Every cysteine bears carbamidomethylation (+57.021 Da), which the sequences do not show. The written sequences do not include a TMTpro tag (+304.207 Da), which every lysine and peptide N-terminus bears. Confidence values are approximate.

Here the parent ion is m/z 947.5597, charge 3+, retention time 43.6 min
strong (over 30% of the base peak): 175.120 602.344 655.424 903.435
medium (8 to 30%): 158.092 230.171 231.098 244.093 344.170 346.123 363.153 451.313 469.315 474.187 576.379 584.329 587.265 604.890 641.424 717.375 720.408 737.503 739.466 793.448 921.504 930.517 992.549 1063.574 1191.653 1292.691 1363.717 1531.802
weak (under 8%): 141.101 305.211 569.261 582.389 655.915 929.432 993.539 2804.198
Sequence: KVTITGTPAATQAAQYLITQR
Confidence: 0.99
Modified residues: only the fixed ones | Formula: C114[13C]14H216N30[15N]4O37 | Monoisotopic mass: 2839.6417 Da | Error: +5.5 ppm | Explained intensity: 41% | Bond coverage: 13 of 20 | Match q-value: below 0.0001 | Protein match: RNA-binding protein Nova-1 (Nova1, Q9JKN6) | Protein positions: 471-491 | Precursor neutral mass: 2839.657 Da | Stretches of unproven order: V2-T3, I4-T5, P8-A9, Y16-Q20
Peak annotations:
- y1-NH3, 158.092
- y1, 175.120
- tag ion, 305.211
- b3²⁺, 469.315
- b5²⁺, 576.379
- b6²⁺, 604.890
- b7²⁺, 655.424
- b1, 737.503
- b9²⁺, 739.466
- y6, 793.448
- y7, 921.504
- y8, 992.549
- y9, 1063.574
- y10, 1191.653
- y11, 1292.691
- y12, 1363.717
- y14, 1531.802

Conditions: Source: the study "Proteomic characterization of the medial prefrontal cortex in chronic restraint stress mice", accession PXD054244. Organism: Mus musculus. Sample conditions: material: medial prefrontal cortex. Digestion enzyme: trypsin. Instrument: Orbitrap Fusion Lumos.